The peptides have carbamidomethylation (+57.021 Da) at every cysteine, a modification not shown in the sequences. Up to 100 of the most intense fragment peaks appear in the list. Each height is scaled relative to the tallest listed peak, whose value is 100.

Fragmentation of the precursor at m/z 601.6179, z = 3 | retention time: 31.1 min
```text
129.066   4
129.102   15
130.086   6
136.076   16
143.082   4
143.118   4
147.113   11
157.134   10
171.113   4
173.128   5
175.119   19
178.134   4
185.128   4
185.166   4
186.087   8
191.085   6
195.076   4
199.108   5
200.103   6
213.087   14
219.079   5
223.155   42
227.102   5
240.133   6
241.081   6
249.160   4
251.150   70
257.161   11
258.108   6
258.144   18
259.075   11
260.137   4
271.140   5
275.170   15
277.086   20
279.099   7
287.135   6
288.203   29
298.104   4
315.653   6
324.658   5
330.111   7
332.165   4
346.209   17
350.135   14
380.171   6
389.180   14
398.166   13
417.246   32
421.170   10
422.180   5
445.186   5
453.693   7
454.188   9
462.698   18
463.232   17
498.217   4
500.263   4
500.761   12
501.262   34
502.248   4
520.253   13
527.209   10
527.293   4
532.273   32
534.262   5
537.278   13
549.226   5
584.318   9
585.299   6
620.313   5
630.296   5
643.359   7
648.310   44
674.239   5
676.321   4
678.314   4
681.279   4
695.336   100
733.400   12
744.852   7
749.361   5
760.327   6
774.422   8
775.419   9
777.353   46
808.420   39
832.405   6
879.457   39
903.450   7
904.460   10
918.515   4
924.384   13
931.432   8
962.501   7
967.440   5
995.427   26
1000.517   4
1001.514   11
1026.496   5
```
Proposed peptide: HLPDGQEM(+15.99)AIYDAAQK
Estimated confidence: firm, 99%
Modifications: oxidation on M8
Calculated monoisotopic mass: 1801.8305 Da
Error: +0.8 ppm
Intensity explained: 73%
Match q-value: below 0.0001
Protein: Aconitate hydratase A (acnA, Q0RP21)
Protein's organism: Frankia alni
Precursor neutral mass: 1801.832 Da
Order taken from the database: H1-L2, P3-D4
Fragment matches: y1 = 147.11; y2 = 275.17; y3 = 346.21; y4 = 417.25; y5 = 532.27; y6 = 695.34; y7 = 808.42; y8 = 879.46; y9 = 1026.50; b2 = 251.15; b4 = 463.23; b5 = 520.25; b6 = 648.31; b6^2 = 324.66; b7 = 777.35; b7^2 = 389.18; b8 = 924.38; b8^2 = 462.70; b9 = 995.43; b9^2 = 498.22; y1-18 = 129.10; y1-17 = 130.09; y2-18 = 257.16; y2-17 = 258.14; y6-17 = 678.31; y9-64 = 962.50; b6-18 = 630.30; b6-18^2 = 315.65; b7-17 = 760.33; b7-18^2 = 380.17; b8-18^2 = 453.69; b8-17^2 = 454.19; b9-64 = 931.43; a2 = 223.16; a6 = 620.31; a7 = 749.36; AA internal = 143.08; AI-28 internal = 157.13; AI internal = 185.13; GQ internal = 186.09; M(+15.99)A-28 internal = 191.09; AQ internal = 200.10; PD internal = 213.09; M(+15.99)A internal = 219.08; QE internal = 258.11; EM(+15.99)-18 internal = 259.08; AAQ internal = 271.14; EM(+15.99) internal = 277.09; YD internal = 279.10; M(+15.99)AI internal = 332.17; YDA internal = 350.14; PDGQ internal = 398.17; YDAA internal = 421.17; PDGQE internal = 527.21; immonium Y = 136.08

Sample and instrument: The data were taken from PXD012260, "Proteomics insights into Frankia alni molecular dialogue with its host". Biological source: Frankia alni ACN14a. Experimental condition: strain: ACN14a. Proteins were cut into peptides with trypsin. Instrument of acquisition: Q Exactive.